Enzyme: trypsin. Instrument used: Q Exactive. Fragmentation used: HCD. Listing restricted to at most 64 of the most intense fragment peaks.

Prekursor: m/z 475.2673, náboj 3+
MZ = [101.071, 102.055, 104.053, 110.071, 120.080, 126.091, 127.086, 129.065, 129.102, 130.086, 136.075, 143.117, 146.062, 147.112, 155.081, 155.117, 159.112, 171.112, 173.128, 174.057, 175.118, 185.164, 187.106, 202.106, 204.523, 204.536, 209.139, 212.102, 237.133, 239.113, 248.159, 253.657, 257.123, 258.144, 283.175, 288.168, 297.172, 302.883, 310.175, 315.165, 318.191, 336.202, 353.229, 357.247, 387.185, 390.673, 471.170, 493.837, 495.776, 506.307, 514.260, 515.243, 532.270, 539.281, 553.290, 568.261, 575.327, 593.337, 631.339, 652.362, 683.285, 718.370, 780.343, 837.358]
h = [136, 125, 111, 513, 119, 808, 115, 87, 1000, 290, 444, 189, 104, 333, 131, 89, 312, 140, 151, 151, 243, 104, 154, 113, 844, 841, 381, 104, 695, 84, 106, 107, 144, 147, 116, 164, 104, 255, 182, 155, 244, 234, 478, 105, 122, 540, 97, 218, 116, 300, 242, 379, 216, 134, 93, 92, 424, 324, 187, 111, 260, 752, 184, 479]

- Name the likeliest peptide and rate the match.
  HVVK[+42.0106]SISVQQEK
Probability correct: 0.99

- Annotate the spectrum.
  101.071 imm(Q), 102.055 imm(E), 110.071 imm(H), 126.091 imm(K(ac)-NH3), 129.102 y1-H2O, 130.086 y1-NH3, 143.117 imm(K(ac)), 147.112 y1, 209.139 a2, 237.133 b2, 253.657 b4^2, 258.144 y2-H2O, 288.168 b5-H2O^2, 297.172 b5^2, 315.165 int. SVQ, 318.191 b3-H2O, 336.202 b3, 387.185 y3-NH3, 506.307 b4, 514.260 y4-H2O, 515.243 y4-NH3, 532.270 y4, 575.327 b5-H2O, 593.337 b5, 631.339 y5, 718.370 y6

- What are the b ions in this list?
  b2, b3, b4 and b5.

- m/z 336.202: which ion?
  mz=336.202; ion=b3; description=the first 3 residues (HVV), charge 1+